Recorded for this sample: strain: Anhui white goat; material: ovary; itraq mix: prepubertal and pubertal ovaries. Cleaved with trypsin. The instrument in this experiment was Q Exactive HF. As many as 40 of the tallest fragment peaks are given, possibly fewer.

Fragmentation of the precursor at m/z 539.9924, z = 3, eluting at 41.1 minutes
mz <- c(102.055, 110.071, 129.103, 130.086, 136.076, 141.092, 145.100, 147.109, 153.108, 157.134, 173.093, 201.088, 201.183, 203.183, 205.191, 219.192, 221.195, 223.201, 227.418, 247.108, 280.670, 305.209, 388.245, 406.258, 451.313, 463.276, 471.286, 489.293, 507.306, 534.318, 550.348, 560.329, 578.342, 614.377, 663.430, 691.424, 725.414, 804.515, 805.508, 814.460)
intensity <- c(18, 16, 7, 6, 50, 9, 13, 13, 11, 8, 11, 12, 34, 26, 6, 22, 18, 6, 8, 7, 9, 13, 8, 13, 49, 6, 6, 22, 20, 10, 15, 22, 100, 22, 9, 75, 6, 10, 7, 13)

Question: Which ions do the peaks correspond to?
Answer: y1 (451.31); y2 (614.38); y4 (814.46); b1 (406.26); b2 (507.31); b3 (578.34); b4 (691.42); b5 (804.52); y3-H2O (725.41); b2-H2O (489.29); b3-H2O (560.33); a3 (550.35); a4 (663.43); prec-NH3^3 (534.32); internal TA (173.09); internal AE (201.09); immonium E (102.06); immonium Y (136.08); tag ion (305.21)

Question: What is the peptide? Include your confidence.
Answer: [iTRAQ8plex]-TTAIIAEYK[iTRAQ8plex]
Assignment confidence: 0.99
Other possibilities: -

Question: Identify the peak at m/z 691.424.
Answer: Assignment for m/z 691.424: b4, i.e. the first 4 residues (TTAI), charge 1+.

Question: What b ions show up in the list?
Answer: b1, b2, b3, b4 and b5.